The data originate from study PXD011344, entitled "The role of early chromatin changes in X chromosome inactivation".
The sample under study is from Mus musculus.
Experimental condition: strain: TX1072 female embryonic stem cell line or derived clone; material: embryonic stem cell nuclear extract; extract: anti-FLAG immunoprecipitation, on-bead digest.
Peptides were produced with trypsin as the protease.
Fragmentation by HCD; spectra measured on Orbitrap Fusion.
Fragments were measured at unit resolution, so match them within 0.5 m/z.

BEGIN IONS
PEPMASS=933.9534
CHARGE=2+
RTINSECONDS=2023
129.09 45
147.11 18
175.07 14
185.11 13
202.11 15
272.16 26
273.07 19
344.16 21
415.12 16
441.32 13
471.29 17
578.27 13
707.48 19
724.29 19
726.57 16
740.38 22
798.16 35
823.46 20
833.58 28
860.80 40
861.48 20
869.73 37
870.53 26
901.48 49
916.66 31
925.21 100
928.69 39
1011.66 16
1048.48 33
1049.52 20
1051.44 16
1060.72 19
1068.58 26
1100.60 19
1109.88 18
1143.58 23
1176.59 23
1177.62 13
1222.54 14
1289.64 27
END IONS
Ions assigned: 925.21 precursor-18(2+), 129.09 y1-18, 860.80 b15(2+), 798.16 y13(2+) or y6, 1048.48 y8, 833.58 y14(2+), 1289.64 y10, 1176.59 y9, 344.16 b4, 1049.52 y8+i, 273.07 b3, 147.11 y1, 1051.44 b10-18, 415.12 b5, 202.11 b2, 185.11 b2-17, 1177.62 y9+i, 578.27 b6
Putative IDs:
1. SNAAAYLQHLCYRNDK 99%
PTMs: none; Formula: C80H123N25O25S; Calculated monoisotopic mass: 1865.8843 Da; Precursor error: +4.3 ppm; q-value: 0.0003